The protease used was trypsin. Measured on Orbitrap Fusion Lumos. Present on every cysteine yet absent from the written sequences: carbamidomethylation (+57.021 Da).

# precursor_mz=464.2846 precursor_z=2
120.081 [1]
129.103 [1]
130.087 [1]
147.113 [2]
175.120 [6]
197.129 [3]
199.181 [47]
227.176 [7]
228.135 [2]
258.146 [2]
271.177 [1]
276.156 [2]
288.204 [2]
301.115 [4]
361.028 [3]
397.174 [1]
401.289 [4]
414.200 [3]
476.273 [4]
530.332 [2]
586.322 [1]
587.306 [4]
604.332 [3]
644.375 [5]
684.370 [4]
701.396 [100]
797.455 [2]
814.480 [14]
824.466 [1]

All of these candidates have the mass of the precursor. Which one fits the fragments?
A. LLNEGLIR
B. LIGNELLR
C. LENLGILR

B.

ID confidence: 99%
Peak assignments:
175.120	y1
199.181	a2
227.176	b2
271.177	y2-NH3
288.204	y2
301.115	int(GNE)
401.289	y3
414.200	int(IGNE)
530.332	y4
644.375	y5
684.370	y6-NH3
701.396	y6
797.455	y7-NH3
814.480	y7